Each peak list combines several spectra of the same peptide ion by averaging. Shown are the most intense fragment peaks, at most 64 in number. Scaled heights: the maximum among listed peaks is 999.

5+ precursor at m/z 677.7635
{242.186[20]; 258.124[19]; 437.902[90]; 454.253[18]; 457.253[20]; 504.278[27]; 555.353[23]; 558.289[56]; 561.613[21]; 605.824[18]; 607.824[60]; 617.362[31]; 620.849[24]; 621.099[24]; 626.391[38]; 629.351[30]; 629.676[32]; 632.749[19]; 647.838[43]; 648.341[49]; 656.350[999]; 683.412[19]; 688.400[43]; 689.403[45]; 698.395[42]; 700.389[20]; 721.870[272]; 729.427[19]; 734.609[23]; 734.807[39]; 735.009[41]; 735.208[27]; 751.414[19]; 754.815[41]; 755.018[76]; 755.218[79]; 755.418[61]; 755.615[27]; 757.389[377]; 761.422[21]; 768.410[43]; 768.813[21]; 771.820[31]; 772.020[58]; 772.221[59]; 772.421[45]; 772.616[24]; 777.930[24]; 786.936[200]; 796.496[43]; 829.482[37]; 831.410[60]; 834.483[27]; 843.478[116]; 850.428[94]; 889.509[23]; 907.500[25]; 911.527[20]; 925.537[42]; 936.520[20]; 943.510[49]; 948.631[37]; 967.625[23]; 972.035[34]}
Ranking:
1) ALLKEAGLEKGFSIDLWAMPVQRPYNPNAR [0.99]
Mods: none
Theoretical neutral mass: 3383.7813 Da
Matched intensity: 67%
Backbone bonds with an ion: 15 of 29
Protein match: Dipeptide-binding protein (dppA, P23847)
Protein positions: 361-390
Organism: Escherichia coli
Order not shown by the fragments: A1-E5, K10-I14, Q22-R23, P24-N26, P27-R30
Assignments:
m/z 242.19: LK internal
m/z 258.12: WA internal
m/z 437.90: y11+++
m/z 457.25: y4+
m/z 555.35: b5+
m/z 558.29: y9++
m/z 607.82: y10++
m/z 620.85: b12-NH3++
m/z 626.39: b6+
m/z 647.84: y11-NH3++
m/z 648.34: y11-NH3++ 13C
m/z 656.35: y11++
m/z 683.41: b7+
m/z 721.87: y12++
m/z 729.43: b14++
m/z 757.39: y13++
m/z 777.93: b15-H2O++
m/z 786.94: b15++
m/z 796.50: b8+
m/z 831.41: y7+
m/z 843.48: b16++
m/z 850.43: y14++
m/z 925.54: b9+
m/z 936.52: b17++
m/z 972.04: b18++

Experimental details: Material from Escherichia coli was analysed. Fragmented by HCD.